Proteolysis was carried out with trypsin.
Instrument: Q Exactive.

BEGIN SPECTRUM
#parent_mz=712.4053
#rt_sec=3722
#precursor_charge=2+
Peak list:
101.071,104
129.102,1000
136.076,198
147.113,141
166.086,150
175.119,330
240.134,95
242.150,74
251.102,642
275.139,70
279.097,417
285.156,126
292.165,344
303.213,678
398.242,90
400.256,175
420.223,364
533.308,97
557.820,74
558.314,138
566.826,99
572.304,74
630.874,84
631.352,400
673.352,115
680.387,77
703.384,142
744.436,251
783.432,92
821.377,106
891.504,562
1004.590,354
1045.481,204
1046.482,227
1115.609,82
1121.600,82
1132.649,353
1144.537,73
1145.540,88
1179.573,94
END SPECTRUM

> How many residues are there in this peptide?
It contains 12 residues.

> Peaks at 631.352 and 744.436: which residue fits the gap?
Peak-to-peak difference 113.084; matches leucine or isoleucine (L/I), residue mass 113.084.

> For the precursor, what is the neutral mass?
Mass (neutral) 1422.796 Da, computed as (m/z − 1.00728) × 2.

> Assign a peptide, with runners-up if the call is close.
YKQIFLGGVDKR 0.99

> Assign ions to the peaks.
175.119 -> y(1) | 303.213 -> y(2) | 631.352 -> y(6) | 744.436 -> y(7) | 891.504 -> y(8) | 1004.590 -> y(9) | 1132.649 -> y(10) | 566.826 -> y(10)++ | 630.874 -> y(11)++ | 292.165 -> b(2) | 420.223 -> b(3) | 533.308 -> b(4) | 1121.600 -> b(10) | 1115.609 -> y(10)-NH3 | 557.820 -> y(10)-H2O++ | 558.314 -> y(10)-NH3++ | 275.139 -> b(2)-NH3 | 242.150 -> int(QI) | 101.071 -> immonium Q | 136.076 -> immonium Y

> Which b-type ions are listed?
b2, b3, b4 and b10.

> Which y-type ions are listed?
y1, y2, y6, y7, y8, y9, y10 and y11.